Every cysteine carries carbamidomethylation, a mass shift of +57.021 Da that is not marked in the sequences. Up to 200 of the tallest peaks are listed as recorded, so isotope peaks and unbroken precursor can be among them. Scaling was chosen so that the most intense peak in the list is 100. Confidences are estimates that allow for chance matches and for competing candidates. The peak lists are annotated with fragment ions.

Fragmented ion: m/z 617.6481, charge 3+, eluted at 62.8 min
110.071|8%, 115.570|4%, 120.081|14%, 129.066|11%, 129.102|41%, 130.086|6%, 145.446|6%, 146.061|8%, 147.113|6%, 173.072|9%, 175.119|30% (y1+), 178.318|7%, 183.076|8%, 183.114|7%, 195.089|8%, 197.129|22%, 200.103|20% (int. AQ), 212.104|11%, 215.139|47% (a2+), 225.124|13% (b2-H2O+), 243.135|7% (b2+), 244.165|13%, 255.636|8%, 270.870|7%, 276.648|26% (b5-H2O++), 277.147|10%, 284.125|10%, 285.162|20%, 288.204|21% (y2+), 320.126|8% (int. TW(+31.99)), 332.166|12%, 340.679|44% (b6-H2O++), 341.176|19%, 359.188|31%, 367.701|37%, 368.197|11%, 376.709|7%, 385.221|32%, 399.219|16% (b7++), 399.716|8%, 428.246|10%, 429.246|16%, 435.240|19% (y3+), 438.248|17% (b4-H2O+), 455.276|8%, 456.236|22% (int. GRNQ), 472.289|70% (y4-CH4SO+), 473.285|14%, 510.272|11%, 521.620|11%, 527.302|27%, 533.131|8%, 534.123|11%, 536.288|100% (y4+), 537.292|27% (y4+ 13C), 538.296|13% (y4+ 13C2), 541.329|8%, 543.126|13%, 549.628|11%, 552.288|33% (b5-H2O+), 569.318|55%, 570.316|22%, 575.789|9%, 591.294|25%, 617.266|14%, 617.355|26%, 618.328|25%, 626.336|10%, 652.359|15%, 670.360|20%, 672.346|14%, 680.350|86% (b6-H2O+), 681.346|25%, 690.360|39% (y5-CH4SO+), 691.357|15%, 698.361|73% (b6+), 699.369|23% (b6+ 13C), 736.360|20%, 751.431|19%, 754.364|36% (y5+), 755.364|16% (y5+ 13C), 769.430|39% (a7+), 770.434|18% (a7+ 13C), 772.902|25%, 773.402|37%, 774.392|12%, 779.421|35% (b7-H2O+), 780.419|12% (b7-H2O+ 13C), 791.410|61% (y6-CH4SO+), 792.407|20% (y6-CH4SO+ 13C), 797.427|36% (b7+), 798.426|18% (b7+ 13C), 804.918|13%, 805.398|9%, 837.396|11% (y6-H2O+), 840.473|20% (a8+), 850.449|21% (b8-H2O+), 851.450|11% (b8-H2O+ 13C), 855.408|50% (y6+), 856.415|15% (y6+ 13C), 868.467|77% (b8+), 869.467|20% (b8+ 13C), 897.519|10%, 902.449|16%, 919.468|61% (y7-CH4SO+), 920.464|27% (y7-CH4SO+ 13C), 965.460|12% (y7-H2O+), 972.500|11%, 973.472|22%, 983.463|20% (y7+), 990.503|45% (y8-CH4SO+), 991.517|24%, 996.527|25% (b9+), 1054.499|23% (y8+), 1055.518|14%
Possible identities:
#1 ELGRNQVAQTW(+31.99)TM(+15.99)LR (prob. 0.90)
Modified residues: dioxidation on W11 and oxidation on M13 | Calculated monoisotopic mass: 1849.9105 Da | Share of listed intensity explained: 58% | Backbone bonds with an ion: 10 of 14 | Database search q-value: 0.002 | Protein: GATOR2 complex protein WDR24 (WDR24, Q96S15) | Taxon: Homo sapiens | Neutral mass: 1849.922 Da | Order not shown by the fragments: E1-L2, G3-Q6

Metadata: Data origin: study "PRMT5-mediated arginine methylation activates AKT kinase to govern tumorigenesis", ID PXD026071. Sample organism: Homo sapiens. Experimental condition: strain: HEK293T; material: cells; genotype: HA-AKT1 overexpression; time: 48 h post transfection; extract: HA immunoprecipitation, AKT1 gel band. Proteins were subjected to digestion with trypsin. Spectra from Orbitrap Fusion Lumos, fragmentation method HCD.